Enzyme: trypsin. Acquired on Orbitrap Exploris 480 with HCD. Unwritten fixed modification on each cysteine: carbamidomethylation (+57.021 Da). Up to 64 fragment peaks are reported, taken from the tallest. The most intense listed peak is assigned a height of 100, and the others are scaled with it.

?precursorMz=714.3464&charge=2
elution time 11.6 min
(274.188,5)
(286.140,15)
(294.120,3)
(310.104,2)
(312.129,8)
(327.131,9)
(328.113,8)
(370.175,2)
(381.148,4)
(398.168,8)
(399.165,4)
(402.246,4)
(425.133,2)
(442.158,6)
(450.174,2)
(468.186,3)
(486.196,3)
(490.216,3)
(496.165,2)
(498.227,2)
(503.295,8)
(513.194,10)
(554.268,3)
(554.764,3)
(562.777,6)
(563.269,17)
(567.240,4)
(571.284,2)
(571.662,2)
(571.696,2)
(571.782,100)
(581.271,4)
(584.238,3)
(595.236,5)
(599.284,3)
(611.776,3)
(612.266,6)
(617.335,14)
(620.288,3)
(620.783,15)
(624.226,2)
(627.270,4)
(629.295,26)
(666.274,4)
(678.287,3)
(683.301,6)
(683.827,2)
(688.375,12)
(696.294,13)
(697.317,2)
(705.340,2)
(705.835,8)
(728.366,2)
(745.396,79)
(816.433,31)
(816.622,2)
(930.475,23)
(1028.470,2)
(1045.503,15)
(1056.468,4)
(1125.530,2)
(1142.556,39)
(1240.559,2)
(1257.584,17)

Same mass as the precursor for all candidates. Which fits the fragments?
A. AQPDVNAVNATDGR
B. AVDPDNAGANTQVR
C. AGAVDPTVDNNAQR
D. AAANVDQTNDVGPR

Candidate B. Ion types: b and y; matched: 0 for A, 16 for B, 1 for C and 0 for D.

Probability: 99%
Annotation: [(274.19, "y2"), (286.14, "b3"), (327.13, "internal PDN"), (328.11, "internal DPD"), (398.17, "internal PDNA"), (402.25, "y3"), (442.16, "internal DPDN"), (503.30, "y4"), (562.78, "y11-18^2"), (563.27, "y11-17^2"), (571.78, "y11^2"), (595.24, "b6-17"), (612.27, "b6"), (617.34, "y5"), (620.29, "y12-18^2"), (620.78, "y12-17^2"), (629.30, "y12^2"), (666.27, "b7-17"), (683.30, "b7"), (688.38, "y6"), (705.34, "prec-18^2"), (705.84, "prec-17^2"), (728.37, "y7-17"), (745.40, "y7"), (816.43, "y8"), (930.48, "y9"), (1028.47, "y10-17"), (1045.50, "y10"), (1125.53, "y11-17"), (1142.56, "y11"), (1240.56, "y12-17"), (1257.58, "y12")]